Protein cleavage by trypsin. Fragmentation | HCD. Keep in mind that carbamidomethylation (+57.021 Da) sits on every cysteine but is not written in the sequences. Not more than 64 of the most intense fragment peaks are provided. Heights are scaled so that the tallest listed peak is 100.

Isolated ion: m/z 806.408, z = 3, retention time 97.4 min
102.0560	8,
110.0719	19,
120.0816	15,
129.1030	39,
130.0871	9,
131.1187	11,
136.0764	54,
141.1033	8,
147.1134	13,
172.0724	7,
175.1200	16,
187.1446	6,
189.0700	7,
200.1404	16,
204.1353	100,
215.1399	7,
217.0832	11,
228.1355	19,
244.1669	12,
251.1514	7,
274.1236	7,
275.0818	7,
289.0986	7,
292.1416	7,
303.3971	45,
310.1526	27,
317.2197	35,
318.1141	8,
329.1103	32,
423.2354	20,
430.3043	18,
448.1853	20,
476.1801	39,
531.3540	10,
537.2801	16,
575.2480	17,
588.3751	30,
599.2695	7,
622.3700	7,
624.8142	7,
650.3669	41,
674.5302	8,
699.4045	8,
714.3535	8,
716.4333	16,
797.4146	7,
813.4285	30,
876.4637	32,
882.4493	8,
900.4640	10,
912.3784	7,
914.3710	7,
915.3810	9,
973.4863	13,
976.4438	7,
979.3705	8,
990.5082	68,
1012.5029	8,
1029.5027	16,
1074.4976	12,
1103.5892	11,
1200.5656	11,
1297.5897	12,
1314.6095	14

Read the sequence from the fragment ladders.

With a charge of 3+, the precursor at m/z 806.408 amounts to 2416.202 Da as a neutral molecule.

y series, C-terminal residue first, counted from water plus a proton (19.018):
y1 147.1134: +128.0956 = K
y2 204.1353: +57.0219 = G
y3 317.2197: +113.0844 = L/I
y4 430.3043: +113.0846 = L/I
y5 531.3540: +101.0497 = T
y6 588.3751: +57.0211 = G
y7 716.4333: +128.0582 = Q
y8 876.4637: +160.0304 = C(+57.02)
y9 990.5082: +114.0445 = N
y10 1103.5892: +113.0810 = L/I
Last y -> MH+ (whole peptide): 1313.62 = a gap that this step does not resolve

b ladder (N-terminus first), start = proton (1.007):
b 310.1526: +309.1453 = a gap that this step does not resolve
b 423.2354: +113.0828 = L/I
b 537.2801: +114.0447 = N
b 650.3669: +113.0868 = L/I
b 813.4285: +163.0616 = Y
b 900.4640: +87.0355 = S
b 1029.5027: +129.0387 = E
b 1200.5656: +171.0629 = a gap (could be G + N, in either order)
b 1314.6095: +114.0439 = N

Result: [gap 309.1453]LNLYSE[gap 171.0629]NLNCQGTLLGK, incomplete where a mass is shown. I and L are not distinguished.

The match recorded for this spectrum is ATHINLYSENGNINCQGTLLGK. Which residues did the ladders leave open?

309.1453: ATH, 309.144 by calculation
171.0629: NG, 171.064 by calculation
Peptide mass: 2416.181 Da (calculated).

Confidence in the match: 0.99
Peak annotations:
* 204.1353 = y2
* 990.5082 = y9
* 136.0764 = imm Y
* 650.3669 = b6
* 129.1030 = y1-H2O
* 317.2197 = y3
* 876.4637 = y8
* 588.3751 = y6
* 813.4285 = b7
* 310.1526 = b3
* 423.2354 = b4
* 228.1355 = int IN
* 110.0719 = imm H
* 430.3043 = y4
* 716.4333 = y7
* 200.1404 = int IN-CO
* 1029.5027 = b9
* 537.2801 = b5
* 1314.6095 = b12
* 147.1134 = y1
* 973.4863 = y9-NH3
* 1297.5897 = b12-NH3
* 1103.5892 = y10
* 1200.5656 = b11
* 217.0832 = int SE
* 900.4640 = b8
* 531.3540 = y5
* 130.0871 = y1-NH3
* 882.4493 = b8-H2O
* 714.3535 = b13²⁺
* 102.0560 = imm E
* 699.4045 = y7-NH3
* 275.0818 = int NC
* 251.1514 = int HI
* 292.1416 = b3-H2O
* 215.1399 = int TL
* 172.0724 = int NG
* 289.0986 = int CQ
* 622.3700 = a6
* 187.1446 = int TL-CO